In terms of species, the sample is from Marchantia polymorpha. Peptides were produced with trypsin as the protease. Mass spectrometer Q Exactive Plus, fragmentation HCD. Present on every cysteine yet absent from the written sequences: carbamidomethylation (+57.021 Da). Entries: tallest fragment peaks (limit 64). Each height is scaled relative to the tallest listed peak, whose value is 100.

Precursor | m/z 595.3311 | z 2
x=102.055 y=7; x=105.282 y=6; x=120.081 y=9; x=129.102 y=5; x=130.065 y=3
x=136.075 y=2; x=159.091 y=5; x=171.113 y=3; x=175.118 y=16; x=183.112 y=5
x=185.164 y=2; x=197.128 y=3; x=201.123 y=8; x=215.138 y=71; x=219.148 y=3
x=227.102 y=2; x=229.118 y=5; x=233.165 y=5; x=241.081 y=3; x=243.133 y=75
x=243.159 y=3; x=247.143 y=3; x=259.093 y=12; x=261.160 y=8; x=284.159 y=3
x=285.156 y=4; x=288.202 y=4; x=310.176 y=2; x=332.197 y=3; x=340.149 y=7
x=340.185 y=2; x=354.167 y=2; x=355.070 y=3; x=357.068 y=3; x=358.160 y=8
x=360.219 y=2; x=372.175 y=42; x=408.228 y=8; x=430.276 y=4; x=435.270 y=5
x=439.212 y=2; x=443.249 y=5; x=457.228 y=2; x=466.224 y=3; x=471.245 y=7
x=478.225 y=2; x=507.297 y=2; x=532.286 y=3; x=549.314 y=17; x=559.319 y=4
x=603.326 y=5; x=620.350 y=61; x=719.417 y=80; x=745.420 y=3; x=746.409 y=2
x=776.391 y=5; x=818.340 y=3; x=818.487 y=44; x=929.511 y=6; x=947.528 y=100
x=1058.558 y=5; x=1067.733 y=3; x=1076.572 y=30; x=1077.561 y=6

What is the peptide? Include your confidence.
IEEVVANFLR, 0.99

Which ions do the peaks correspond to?
102.055 = E immonium, 120.081 = F immonium, 171.113 = internal VA, 175.118 = y1, 201.123 = internal EV-CO, 215.138 = a2, 229.118 = internal EV, 233.165 = internal FL-CO, 241.081 = internal EE-H2O, 243.133 = b2, 259.093 = internal EE, 261.160 = internal FL, 285.156 = internal VAN, 288.202 = y2, 340.149 = internal EEV-H2O, 354.167 = b3-H2O, 358.160 = internal EEV, 372.175 = b3, 435.270 = y3, 443.249 = a4, 457.228 = internal EEVV, 471.245 = b4, 532.286 = y4-NH3, 549.314 = y4, 603.326 = y5-NH3, 620.350 = y5, 719.417 = y6, 818.487 = y7, 929.511 = y8-H2O, 947.528 = y8, 1058.558 = y9-H2O, 1076.572 = y9